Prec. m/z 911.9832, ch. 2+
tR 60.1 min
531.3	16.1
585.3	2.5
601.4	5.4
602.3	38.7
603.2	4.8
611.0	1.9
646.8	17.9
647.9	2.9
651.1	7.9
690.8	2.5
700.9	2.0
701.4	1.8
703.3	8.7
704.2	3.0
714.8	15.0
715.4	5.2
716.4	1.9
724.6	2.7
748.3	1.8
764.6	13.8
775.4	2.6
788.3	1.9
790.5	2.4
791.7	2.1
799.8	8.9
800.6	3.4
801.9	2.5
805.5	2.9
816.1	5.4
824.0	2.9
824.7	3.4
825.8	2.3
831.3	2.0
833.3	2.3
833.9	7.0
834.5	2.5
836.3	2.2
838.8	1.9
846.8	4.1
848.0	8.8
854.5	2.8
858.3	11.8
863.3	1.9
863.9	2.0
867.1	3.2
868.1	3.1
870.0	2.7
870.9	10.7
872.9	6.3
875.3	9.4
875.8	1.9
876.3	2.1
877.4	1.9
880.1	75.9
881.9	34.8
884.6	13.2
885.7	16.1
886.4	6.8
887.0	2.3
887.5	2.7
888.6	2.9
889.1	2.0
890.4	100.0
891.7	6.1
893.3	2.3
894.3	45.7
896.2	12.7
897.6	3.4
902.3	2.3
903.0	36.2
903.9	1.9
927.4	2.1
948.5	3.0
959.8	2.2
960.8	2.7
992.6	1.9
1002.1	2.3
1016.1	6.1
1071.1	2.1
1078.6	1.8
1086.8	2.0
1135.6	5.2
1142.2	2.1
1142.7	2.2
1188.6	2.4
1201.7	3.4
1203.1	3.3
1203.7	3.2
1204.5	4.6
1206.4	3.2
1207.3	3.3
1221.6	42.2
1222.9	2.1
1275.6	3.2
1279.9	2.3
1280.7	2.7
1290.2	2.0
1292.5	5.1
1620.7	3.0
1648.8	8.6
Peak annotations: 1221.6 -> b9, 602.3 -> y5, 903.0 -> prec-H2O 2+, 646.8 -> y11 2+, 531.3 -> b3, 875.3 -> y8, 1648.8 -> b13, 603.2 -> y5 isotope, 1204.5 -> b9-NH3, 1275.6 -> y11-NH3, 948.5 -> b6, 775.4 -> b5-NH3, 585.3 -> y5-NH3
Possible sequences:
#1 (tmt)-SVDFNRGTDNITVR: confident, 99%
Modified residues: a TMT 6/10/11-plex tag on the N-terminus; Molecular formula: C74[13C]4H128N23[15N]O26; Error: -1.0 ppm; Matched intensity: 24%; Backbone bonds with an ion: 4 of 13; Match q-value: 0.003; Protein match: Limbic system-associated membrane protein (Lsamp, Q8BLK3); Organism: Mus musculus

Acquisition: The origin of the sample is Mus musculus. Experimental condition: strain: C57BL/6J background; material: hippocampus; time: postnatal day 20; extract: total proteome (phospho-enrichment flow-through), high-pH reversed-phase fraction; tmt mix: 5 control and 5 Ndr1/2 double knockout hippocampi; fraction: high-pH fraction 4. Protease for the digest: trypsin. Mass spectrometer: Orbitrap Eclipse. Fragmentation method: CID. MS2 resolution: low (0.5 m/z tolerance).